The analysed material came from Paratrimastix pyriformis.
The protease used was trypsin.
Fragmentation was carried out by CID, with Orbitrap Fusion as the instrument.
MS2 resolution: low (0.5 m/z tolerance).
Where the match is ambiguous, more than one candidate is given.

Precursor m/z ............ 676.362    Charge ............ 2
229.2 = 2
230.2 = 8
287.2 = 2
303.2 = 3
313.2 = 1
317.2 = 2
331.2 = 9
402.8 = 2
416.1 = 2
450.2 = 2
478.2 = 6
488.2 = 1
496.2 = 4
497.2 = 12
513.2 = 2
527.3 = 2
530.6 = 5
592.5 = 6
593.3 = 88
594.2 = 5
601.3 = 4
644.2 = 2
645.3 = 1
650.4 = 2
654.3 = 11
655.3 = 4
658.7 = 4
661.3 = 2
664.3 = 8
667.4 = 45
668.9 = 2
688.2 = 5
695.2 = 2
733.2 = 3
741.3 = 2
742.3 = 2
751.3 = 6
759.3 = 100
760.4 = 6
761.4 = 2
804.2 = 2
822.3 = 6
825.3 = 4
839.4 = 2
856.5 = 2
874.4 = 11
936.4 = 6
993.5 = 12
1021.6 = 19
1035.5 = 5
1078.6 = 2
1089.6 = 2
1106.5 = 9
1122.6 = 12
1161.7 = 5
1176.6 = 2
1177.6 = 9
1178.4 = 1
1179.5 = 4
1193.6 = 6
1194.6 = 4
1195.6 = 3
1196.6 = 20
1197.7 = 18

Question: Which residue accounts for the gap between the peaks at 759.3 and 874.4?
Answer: Taking the difference yields 115.1, in agreement with aspartate (D), residue mass 115.0.

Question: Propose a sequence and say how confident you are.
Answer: (tmt)-TFDASANGIAR (99%)

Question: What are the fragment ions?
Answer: y(6) (601.3), y(7) +S (688.2), y(8) +A (759.3), y(9) +D (874.4), y(10) +F (1021.6), b(1) +(tmt)-T (331.2), b(2) +F (478.2), b(3) +D (593.3), b(4) +A (664.3), b(5) +S (751.3), b(6) +A (822.3), b(7) +N (936.4), b(8) +G (993.5), b(9) +I (1106.5), b(10) +A (1177.6), y(5)-NH3 (513.2), y(8)-NH3 (742.3), a(1) (303.2), a(9) (1078.6), precursor-H2O 2+ (667.4), b(3) 13C (594.2), y(8) 13C (760.4), b(10) 13C (1178.4)